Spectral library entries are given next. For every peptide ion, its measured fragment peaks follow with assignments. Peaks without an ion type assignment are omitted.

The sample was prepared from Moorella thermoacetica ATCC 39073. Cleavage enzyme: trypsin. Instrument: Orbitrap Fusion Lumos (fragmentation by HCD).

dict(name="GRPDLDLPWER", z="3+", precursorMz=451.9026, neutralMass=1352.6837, peak_list={158.092: (229, "y1-NH3"), 159.092: (183, "immonium W"), 175.119: (1827, "y1"), 183.149: (347, "int. LP-CO"), 197.103: (470, "b2-NH3"), 201.123: (276, "int. DL-CO"), 211.144: (350, "int. LP"), 213.087: (236, "int. PD"), 214.130: (405, "b2"), 229.119: (212, "int. DL"), 270.150: (114, "b5++"), 284.140: (533, "int. PW"), 287.133: (113, "y2-NH3"), 294.151: (3506, "y4++"), 304.161: (649, "y2"), 327.663: (195, "b6++"), 384.207: (136, "b7++"), 426.210: (1824, "b4"), 441.199: (577, "int. PDLD"), 473.215: (249, "y3-NH3"), 490.242: (3027, "y3"), 539.294: (837, "b5"), 570.265: (517, "y4-NH3"), 587.294: (6991, "y4"), 636.307: (132, "b6-H2O"), 654.321: (9999, "b6"), 700.377: (479, "y5"), 739.405: (265, "a7"), 749.395: (164, "b7-H2O"), 767.402: (853, "b7")})
Probability: 0.99

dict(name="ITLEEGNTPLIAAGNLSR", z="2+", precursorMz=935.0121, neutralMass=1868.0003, peak_list={158.094: (307, "y1-NH3"), 175.119: (1246, "y1"), 183.149: (325, "int. PL-CO"), 187.144: (1374, "a2"), 197.129: (1550, "b2-H2O"), 201.124: (776, "int. LS"), 211.145: (442, "int. PL"), 215.139: (2335, "b2"), 241.081: (360, "int. EE-H2O"), 243.136: (1307, "int. LE"), 259.092: (665, "int. EE"), 262.153: (521, "y2"), 310.212: (1747, "b3-H2O"), 344.181: (815, "int. TLE"), 372.178: (562, "int. LEE"), 457.266: (712, "b4"), 546.302: (1291, "y5"), 617.338: (1776, "y6"), 688.375: (4357, "y7"), 739.351: (412, "b7-H2O"), 801.456: (1743, "y8"), 914.539: (594, "y9"), 994.576: (532, "y10-NH3"), 1011.594: (9999, "y10"), 1112.640: (1867, "y11"), 1226.675: (1233, "y12"), 1265.691: (559, "y13-H2O"), 1266.675: (774, "y13-NH3"), 1283.715: (2983, "y13"), 1395.702: (462, "y14-NH3"), 1412.755: (1910, "y14"), 1524.745: (440, "y15-NH3"), 1541.777: (894, "y15")})
Probability: 0.99

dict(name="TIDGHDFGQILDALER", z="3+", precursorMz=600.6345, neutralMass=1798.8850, peak_list={110.072: (605, "immonium H"), 120.081: (934, "immonium F"), 157.134: (920, "int. AL-CO"), 175.119: (2305, "y1"), 185.129: (626, "int. AL"), 187.144: (9999, "a2"), 197.129: (430, "b2-H2O"), 201.123: (558, "int. ID-CO"), 215.139: (1883, "b2"), 229.119: (449, "int. ID"), 243.134: (504, "int. LE"), 300.153: (455, "int. LDA"), 304.162: (558, "y2"), 310.114: (920, "int. DGH"), 417.247: (1027, "y3"), 425.142: (1899, "int. DGHD"), 486.213: (458, "b9++"), 488.283: (5022, "y4"), 603.310: (9062, "y5"), 707.366: (974, "y12++"), 716.394: (8141, "y6"), 735.870: (610, "y13++"), 784.874: (1180, "y14-NH3++"), 786.341: (436, "b7"), 793.385: (3696, "y14++"), 829.479: (2822, "y7"), 957.539: (403, "y8"), 971.422: (4826, "b9"), 1014.558: (1800, "y9"), 1084.509: (1473, "b10"), 1161.630: (1561, "y10"), 1276.657: (1656, "y11")})
Probability: 0.99

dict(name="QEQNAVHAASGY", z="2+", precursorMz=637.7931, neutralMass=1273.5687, peak_list={110.071: (5818, "immonium H"), 136.076: (9999, "immonium Y"), 182.081: (9143, "y1"), 230.114: (2807, "a2"), 239.103: (4336, "y2"), 240.099: (2514, "b2-H2O"), 241.082: (2797, "b2-NH3"), 258.109: (2204, "b2"), 326.135: (2015, "y3"), 369.139: (1709, "b3-NH3"), 395.186: (6950, "b7-H2O++"), 430.705: (4731, "b8-H2O++"), 466.223: (3922, "b9-H2O++"), 483.184: (2167, "b4-NH3"), 553.236: (3401, "b5-H2O"), 554.219: (5994, "b5-NH3"), 605.271: (5285, "y6"), 652.305: (7844, "b6-H2O"), 789.362: (1619, "b7-H2O"), 790.353: (3663, "b7-NH3"), 861.383: (3561, "b8-NH3"), 889.428: (2857, "y9"), 932.430: (2547, "b9-NH3"), 1000.449: (2086, "y10-NH3")})
Probability: 0.99

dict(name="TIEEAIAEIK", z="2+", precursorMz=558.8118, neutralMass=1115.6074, peak_list={129.103: (856, "y1-H2O"), 130.087: (615, "y1-NH3"), 147.113: (1094, "y1"), 157.134: (206, "int. AI-CO"), 185.129: (250, "int. AI"), 187.144: (9999, "a2"), 197.129: (1445, "b2-H2O"), 201.087: (279, "int. EA"), 215.139: (2055, "b2"), 231.097: (152, "int. EE-CO"), 241.080: (287, "int. EE-H2O"), 243.134: (280, "int. IE"), 259.091: (280, "int. EE"), 260.197: (780, "y2"), 314.173: (319, "int. EAI"), 326.172: (199, "b3-H2O"), 330.130: (581, "int. EEA"), 344.181: (428, "b3"), 371.230: (343, "y3-H2O"), 385.208: (312, "int. EAIA"), 389.241: (370, "y3"), 443.213: (300, "int. IEEA"), 460.278: (1608, "y4"), 573.361: (802, "y5"), 644.399: (1252, "y6"), 755.436: (176, "y7-H2O"), 773.442: (1627, "y7"), 884.472: (701, "y8-H2O"), 902.484: (6713, "y8")})
Probability: 0.99